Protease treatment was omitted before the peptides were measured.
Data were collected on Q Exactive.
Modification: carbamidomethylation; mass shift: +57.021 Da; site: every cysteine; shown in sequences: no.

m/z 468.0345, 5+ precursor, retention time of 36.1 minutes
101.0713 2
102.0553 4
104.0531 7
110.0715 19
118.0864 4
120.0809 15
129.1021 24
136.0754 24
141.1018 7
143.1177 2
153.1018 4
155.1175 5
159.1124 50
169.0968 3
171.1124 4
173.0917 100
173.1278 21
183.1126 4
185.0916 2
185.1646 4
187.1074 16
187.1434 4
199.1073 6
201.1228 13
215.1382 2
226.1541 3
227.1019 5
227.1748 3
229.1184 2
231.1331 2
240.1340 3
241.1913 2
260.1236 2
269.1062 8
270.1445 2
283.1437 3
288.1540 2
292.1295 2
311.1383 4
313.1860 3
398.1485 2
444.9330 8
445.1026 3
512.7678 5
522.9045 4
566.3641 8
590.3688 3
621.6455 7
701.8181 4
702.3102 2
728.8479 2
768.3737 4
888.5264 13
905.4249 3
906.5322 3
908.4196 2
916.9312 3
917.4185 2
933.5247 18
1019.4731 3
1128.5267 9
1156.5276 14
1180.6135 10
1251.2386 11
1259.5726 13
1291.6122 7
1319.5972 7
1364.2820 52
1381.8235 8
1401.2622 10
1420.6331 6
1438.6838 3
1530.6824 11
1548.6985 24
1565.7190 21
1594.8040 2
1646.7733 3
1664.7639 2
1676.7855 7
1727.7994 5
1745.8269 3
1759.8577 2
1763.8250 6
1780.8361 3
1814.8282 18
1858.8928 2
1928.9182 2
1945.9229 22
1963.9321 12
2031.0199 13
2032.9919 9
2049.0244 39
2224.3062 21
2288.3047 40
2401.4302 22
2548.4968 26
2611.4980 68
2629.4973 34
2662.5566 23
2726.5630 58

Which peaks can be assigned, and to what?
m/z 101.0713: imm. Q
m/z 102.0553: imm. E
m/z 104.0531: imm. M
m/z 110.0715: imm. H
m/z 136.0754: imm. Y
m/z 159.1124: a2
m/z 169.0968: b2-H2O
m/z 173.0917: y2
m/z 187.1074: b2
m/z 260.1236: y3
m/z 270.1445: int SLS-H2O
m/z 288.1540: int SLS
m/z 398.1485: int MHE
m/z 701.8181: b12-H2O(2+)
m/z 702.3102: b12-NH3(2+)
m/z 768.3737: b7
m/z 905.4249: b8
m/z 1019.4731: b9
m/z 1128.5267: a10
m/z 1156.5276: b10
m/z 1180.6135: y11
m/z 1319.5972: b11
m/z 1420.6331: b12
m/z 1530.6824: b13-H2O
m/z 1548.6985: b13
m/z 1676.7855: b14
m/z 1745.8269: b15-H2O
m/z 1763.8250: b15
m/z 1858.8928: b16-H2O
m/z 1945.9229: b17-H2O
m/z 1963.9321: b17

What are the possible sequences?
SVMHEALHNHYTQKSLSLSPG (secure, 99%)

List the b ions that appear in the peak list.
b2, b7, b8, b9, b10, b11, b12, b13, b14, b15 and b17.